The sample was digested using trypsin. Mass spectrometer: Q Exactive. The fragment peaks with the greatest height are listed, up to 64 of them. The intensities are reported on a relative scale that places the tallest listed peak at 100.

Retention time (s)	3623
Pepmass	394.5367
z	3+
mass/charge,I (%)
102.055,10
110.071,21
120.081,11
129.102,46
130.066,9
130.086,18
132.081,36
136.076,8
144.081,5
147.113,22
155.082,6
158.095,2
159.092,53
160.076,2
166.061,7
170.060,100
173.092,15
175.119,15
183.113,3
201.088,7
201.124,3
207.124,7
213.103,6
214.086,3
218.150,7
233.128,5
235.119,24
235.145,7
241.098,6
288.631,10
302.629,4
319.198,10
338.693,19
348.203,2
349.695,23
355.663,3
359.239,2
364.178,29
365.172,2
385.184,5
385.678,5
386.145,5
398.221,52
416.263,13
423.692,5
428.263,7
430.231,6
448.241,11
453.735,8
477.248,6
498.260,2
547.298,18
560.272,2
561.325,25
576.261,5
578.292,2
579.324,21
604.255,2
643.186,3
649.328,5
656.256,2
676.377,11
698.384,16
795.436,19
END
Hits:
1. WAEPHIETAK	very high
Mods: none | Elemental formula: C54H80N14O16 | Matched intensity: 45% | Backbone bonds with an ion: 8 of 9 | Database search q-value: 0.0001 | Source protein: Uncharacterized protein (SHCRBa_184_K13_R_80, A0A059Q280) | Protein positions: 265-274
Matched peaks:
102.06	imm. E
110.07	imm. H
129.10	y1-H2O
130.09	y1-NH3
147.11	y1
159.09	imm. W
201.12	y2-NH3
218.15	y2
319.20	y3
348.20	internal PHI
349.70	y6++
398.22	y7++
430.23	y4-H2O
448.24	y4
453.74	y8-H2O++
477.25	internal EPHI
498.26	y9++
561.33	y5
578.29	internal PHIET
649.33	internal PHIETA
698.38	y6
795.44	y7